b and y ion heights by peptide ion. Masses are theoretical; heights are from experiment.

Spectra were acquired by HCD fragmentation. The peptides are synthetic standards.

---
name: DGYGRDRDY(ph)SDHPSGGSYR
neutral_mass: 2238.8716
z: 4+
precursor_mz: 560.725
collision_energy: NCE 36
mz: [173.056,175.119,338.182,362.175,410.688,425.214,468.202,482.236,506.520,526.211,539.257,549.242,589.717,626.289,633.233,635.594,664.269,690.746,723.342,759.276,1265.458,1380.485]
intensity: [2,8,2,52,5,1,9,6,3,2,53,4,2,100,39,2,7,80,32,20,2,3]
ion: ["b2","y1","y2","y7++","b7++","y3","b8++","y4","b12+++","y13+++","y5","b5","b9++","y6","b10++","y16+++","b6","b11++","y7","b12++","b10","b11"]

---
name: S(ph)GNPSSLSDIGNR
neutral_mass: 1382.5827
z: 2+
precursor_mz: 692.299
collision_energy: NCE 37
mz: [175.119,225.027,289.162,339.070,346.183,459.267,523.267,574.294,661.326,774.410,861.442,948.474,1045.527]
intensity: [16,3,3,15,24,75,14,17,56,27,52,55,100]
ion: ["y1","b2","y2","b3","y3","y4","y10++","y5","y6","y7","y8","y9","y10"]

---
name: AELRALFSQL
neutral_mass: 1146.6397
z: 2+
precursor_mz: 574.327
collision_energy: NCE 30
mz: [132.102,201.087,260.160,327.700,347.193,401.235,444.751,470.272,494.261,508.780,541.309,654.393,801.462,834.483,888.494,947.567,1016.552]
intensity: [20,18,13,6,10,15,12,11,2,5,7,73,100,5,47,8,38]
ion: ["y1","b2","y2","b6++","y3","b7++","b8++","b4","y4","b9++","b5","b6","b7","y7","b8","y8","b9"]

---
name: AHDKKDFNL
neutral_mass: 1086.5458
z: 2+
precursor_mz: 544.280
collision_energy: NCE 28
mz: [132.102,209.103,246.145,324.130,393.213,421.711,452.225,478.733,508.762,580.320,695.347,764.430,842.416,879.457]
intensity: [8,100,14,25,6,10,10,51,58,7,15,28,22,90]
ion: ["y1","b2","y2","b3","y3","b7++","b4","b8++","y8++","b5","b6","y6","b7","y7"]

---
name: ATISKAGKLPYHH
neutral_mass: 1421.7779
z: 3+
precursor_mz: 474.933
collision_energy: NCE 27
mz: [156.077,173.092,277.130,293.136,333.672,373.208,435.774,456.199,501.303,525.796,553.252,569.312,572.340,625.854,634.362,666.336,676.378,757.457,851.452,870.541,922.489]
intensity: [56,39,45,9,18,8,24,6,6,12,83,68,5,100,18,15,30,14,9,7,9]
ion: ["y1","b2","y4++","y2","y5++","b4","b9++","y3","b5","y9++","y4","y10++","b6","y11++","b12++","y5","y12++","b8","y7","b9","y8"]

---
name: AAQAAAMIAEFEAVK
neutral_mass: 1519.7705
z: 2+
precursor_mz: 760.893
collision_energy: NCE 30
mz: [143.081,147.113,246.181,271.140,317.218,342.177,413.214,446.261,484.251,593.329,615.292,722.372,728.376,793.409,799.413,906.493,1037.534,1108.571,1179.608,1250.645]
intensity: [29,19,11,100,21,71,50,20,45,26,21,24,8,83,4,67,69,88,71,48]
ion: ["b2","y1","y2","b3","y3","b4","b5","y4","b6","y5","b7","y6","b8","y7","b9","y8","y9","y10","y11","y12"]

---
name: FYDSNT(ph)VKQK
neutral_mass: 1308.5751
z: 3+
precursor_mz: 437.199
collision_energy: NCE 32
mz: [147.113,251.671,275.171,311.139,399.199,403.266,426.166,500.229,502.335,581.761,797.392,884.424,999.451]
intensity: [67,6,54,19,9,100,14,38,58,13,11,29,17]
ion: ["y1","y4++","y2","b2","y6++","y3","b3","y8++","y4","y9++","y6","y7","y8"]

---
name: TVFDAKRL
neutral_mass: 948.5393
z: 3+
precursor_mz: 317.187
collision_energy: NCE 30
mz: [132.102,201.123,208.653,244.171,288.203,301.685,375.219,416.298,424.753,487.335,602.362,749.430]
intensity: [2,10,2,46,20,18,35,37,3,76,100,26]
ion: ["y1","b2","y3++","y4++","y2","y5++","y6++","y3","y7++","y4","y5","y6"]